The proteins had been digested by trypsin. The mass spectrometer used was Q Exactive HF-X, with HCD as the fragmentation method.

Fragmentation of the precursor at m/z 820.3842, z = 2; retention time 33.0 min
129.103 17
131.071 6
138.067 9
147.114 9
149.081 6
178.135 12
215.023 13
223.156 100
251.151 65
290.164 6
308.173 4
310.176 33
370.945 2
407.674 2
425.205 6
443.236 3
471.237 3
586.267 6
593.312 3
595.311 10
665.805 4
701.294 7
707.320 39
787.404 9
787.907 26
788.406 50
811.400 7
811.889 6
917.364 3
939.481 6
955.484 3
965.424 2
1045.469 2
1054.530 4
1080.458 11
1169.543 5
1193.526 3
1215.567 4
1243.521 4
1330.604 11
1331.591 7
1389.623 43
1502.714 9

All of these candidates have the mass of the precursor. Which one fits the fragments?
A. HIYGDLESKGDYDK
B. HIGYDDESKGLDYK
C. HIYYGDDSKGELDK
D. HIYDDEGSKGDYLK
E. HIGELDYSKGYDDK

The peptide is HIGYDDESKGLDYK (B). b and y ions that find a matching peak: 9 for A, 18 for B, 4 for C, 7 for D and 5 for E.

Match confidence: 99%
Peak identities: [(223.156, "a2+"), (251.151, "b2+"), (1389.623, "y12+"), (310.176, "y2+"), (129.103, "y1-H2O+"), (1330.604, "b12+"), (595.311, "y5+"), (1502.714, "y13+"), (147.114, "y1+"), (701.294, "b6+"), (939.481, "y8+"), (586.267, "b5+"), (290.164, "b3-H2O+"), (425.205, "y3+"), (1169.543, "y10+"), (665.805, "b12++"), (308.173, "b3+"), (1215.567, "b11+"), (471.237, "b4+"), (917.364, "b8+"), (1045.469, "b9+")]